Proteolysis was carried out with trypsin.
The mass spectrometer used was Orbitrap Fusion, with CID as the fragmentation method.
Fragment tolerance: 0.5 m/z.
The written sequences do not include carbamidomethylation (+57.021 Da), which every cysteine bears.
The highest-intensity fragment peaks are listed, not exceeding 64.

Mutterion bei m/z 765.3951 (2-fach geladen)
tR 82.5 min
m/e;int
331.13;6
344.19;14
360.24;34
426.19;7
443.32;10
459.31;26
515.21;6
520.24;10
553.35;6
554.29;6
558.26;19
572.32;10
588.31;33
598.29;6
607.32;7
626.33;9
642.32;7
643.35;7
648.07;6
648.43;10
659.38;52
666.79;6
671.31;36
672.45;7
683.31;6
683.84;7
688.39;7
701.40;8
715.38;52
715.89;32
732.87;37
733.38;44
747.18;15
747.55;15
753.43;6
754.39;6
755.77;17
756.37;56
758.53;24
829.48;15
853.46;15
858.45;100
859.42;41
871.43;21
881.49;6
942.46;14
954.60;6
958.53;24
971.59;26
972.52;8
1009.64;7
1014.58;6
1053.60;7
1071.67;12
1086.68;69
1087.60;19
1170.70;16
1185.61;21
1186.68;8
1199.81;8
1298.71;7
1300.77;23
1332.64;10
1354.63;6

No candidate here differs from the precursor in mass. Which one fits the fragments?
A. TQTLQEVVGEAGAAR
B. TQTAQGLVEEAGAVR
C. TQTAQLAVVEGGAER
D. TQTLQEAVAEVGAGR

Option D.

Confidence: 0.99
Fragment matches:
mz,ion
1086.68,y11
756.37,p-H2O(2+)
659.38,y7
360.24,y4
588.31,y6
459.31,y5
958.53,y10
758.53,y8
1300.77,y13
871.43,b8
1087.60,y11 13C
1170.70,b11
853.46,b8-H2O
829.48,y9
942.46,b9
1071.67,b10
572.32,b5
1199.81,y12
701.40,b6
426.19,b4-H2O
1053.60,b10-H2O
1298.71,b13
642.32,y7-NH3
554.29,b5-H2O
683.31,b6-H2O
331.13,b3